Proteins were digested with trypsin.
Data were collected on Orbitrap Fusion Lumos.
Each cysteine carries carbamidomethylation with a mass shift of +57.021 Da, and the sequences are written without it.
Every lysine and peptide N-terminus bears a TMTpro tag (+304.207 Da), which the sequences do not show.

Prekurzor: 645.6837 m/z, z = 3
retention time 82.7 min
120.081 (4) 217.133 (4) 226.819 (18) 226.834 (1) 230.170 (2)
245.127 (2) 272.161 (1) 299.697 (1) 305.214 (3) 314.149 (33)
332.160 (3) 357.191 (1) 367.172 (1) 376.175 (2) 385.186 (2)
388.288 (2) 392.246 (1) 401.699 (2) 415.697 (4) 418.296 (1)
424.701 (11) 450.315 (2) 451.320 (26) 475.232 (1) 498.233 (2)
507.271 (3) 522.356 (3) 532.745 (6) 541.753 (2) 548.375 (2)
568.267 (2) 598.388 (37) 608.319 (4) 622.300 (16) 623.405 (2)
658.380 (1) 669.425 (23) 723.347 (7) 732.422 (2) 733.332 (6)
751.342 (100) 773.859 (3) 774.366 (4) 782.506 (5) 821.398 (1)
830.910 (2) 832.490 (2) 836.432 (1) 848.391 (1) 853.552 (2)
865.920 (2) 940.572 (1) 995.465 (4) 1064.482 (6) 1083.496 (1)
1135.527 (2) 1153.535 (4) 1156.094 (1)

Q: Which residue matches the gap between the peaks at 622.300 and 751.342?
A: For a gap of 129.042, the match is glutamate (E), with residue mass 129.043.

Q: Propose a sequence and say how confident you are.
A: SDDEPFSALAFK 99%

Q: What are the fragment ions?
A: 120.081 is imm F, 217.133 is internal PF-CO, 245.127 is internal PF, 272.161 is internal SAL, 299.697 is y2++, 305.214 is whole tag, 314.149 is internal PFS-H2O, 332.160 is internal PFS, 392.246 is b1, 451.320 is y1, 507.271 is b2, 598.388 is y2, 622.300 is b3, 669.425 is y3, 723.347 is a4, 733.332 is b4-H2O, 751.342 is b4, 782.506 is y4, 848.391 is b5, 853.552 is y5, 940.572 is y6, 995.465 is b6, 1064.482 is b7-H2O, 1135.527 is b8-H2O, 1153.535 is b8

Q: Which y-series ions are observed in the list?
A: y1, y2, y3, y4, y5 and y6.

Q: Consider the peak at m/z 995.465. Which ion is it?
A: The peak at m/z 995.465 comes from b6, that is, the first 6 residues (SDDEPF), charge 1+.

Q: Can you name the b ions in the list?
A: b1, b2, b3, b4, b5, b6 and b8.

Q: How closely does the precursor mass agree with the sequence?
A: Computed m/z 645.6834, giving +0.5 ppm error.